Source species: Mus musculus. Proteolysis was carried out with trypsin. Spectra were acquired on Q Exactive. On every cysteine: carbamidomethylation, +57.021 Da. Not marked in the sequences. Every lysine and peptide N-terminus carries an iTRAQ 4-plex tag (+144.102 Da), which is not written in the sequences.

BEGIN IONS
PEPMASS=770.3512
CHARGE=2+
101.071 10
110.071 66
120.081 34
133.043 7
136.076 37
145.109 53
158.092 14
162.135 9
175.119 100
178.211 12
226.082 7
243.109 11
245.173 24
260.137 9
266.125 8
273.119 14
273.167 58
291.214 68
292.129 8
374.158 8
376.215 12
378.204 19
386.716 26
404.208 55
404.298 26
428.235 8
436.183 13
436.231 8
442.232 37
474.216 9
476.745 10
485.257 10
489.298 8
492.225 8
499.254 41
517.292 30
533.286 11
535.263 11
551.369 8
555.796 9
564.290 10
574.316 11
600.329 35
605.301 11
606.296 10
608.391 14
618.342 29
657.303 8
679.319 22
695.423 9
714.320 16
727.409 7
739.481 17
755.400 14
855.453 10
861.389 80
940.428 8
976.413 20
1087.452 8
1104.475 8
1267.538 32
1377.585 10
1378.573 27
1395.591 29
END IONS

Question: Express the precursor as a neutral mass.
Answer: Using (m/z − 1.00728) × 2, the mass is 1538.688 Da.

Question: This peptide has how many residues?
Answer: 11 residues long.

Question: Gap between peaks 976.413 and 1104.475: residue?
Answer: It works out to 128.062, which fits glutamine (Q) (residue mass 128.059).

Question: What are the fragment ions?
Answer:
ion	m/z
immonium Q	101.071
immonium F	120.081
immonium Y	136.076
whole tag	145.109
y1-NH3+	158.092
y1+	175.119
a1+	245.173
y2-NH3+	273.119
b1+	273.167
y3-NH3+	436.183
b2+	436.231
b3+	564.290
y5+	657.303
b4+	679.319
y6+	714.320
y7+	861.389
b7+	940.428
y8+	976.413
y9-NH3+	1087.452
y9+	1104.475
y10+	1267.538

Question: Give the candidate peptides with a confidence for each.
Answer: QYQDFGGFYDR 0.99

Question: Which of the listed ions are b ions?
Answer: b1, b2, b3, b4 and b7.

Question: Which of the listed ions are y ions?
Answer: y1, y5, y6, y7, y8, y9 and y10.

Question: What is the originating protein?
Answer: Dynein, axonemal, heavy chain 6 (Dnah6, E9Q0B6), residues 2180 to 2190.